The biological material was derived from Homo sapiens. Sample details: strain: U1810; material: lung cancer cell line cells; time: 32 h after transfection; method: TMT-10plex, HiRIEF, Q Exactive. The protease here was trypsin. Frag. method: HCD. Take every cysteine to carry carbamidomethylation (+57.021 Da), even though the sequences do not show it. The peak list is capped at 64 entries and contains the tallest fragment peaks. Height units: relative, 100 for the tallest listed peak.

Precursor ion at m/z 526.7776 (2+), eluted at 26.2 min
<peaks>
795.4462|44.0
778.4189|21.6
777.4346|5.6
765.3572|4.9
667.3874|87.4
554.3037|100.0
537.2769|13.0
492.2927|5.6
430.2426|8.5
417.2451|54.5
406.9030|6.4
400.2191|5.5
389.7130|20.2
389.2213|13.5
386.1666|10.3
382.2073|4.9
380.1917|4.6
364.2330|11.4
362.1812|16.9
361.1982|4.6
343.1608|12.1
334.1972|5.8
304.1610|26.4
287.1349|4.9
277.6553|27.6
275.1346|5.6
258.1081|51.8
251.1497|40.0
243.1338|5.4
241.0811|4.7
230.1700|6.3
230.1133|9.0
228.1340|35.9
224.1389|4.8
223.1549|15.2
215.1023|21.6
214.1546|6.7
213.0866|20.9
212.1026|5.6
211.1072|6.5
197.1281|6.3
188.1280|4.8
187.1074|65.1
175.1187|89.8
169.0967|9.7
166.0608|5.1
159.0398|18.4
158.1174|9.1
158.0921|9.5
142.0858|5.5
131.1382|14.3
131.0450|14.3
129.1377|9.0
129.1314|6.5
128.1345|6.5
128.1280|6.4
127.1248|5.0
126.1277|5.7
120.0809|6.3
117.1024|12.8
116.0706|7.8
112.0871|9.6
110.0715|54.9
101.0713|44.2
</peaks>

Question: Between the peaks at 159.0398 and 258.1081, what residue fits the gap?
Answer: Spacing 99.0683 -> valine (V), residue mass 99.0684.

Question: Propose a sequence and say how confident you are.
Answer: [Carbamyl]-DVQLHLER, 0.99

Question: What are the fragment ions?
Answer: imm. Q 101.0713 | imm. H 110.0715 | imm. R-17 112.0871 | a1 131.0450 | y1-17 158.0921 | b1 159.0398 | y1 175.1187 | int LH-28 223.1549 | int VQ 228.1340 | a2 230.1133 | int LE 243.1338 | int LH 251.1497 | b2 258.1081 | y4^2 277.6553 | y2-17 287.1349 | y2 304.1610 | y5^2 334.1972 | int HLE-18 362.1812 | int LHL 364.2330 | int HLE 380.1917 | b3 386.1666 | y6-18^2 389.2213 | y6-17^2 389.7130 | y3-17 400.2191 | y3 417.2451 | int QLHL 492.2927 | y4-17 537.2769 | y4 554.3037 | y5 667.3874 | y6-18 777.4346 | y6-17 778.4189 | y6 795.4462

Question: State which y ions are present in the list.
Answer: y1, y2, y3, y4, y5 and y6.

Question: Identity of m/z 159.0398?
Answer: m/z: 159.0398 | Ion: b1 | Description: the first residue (D), charge 1+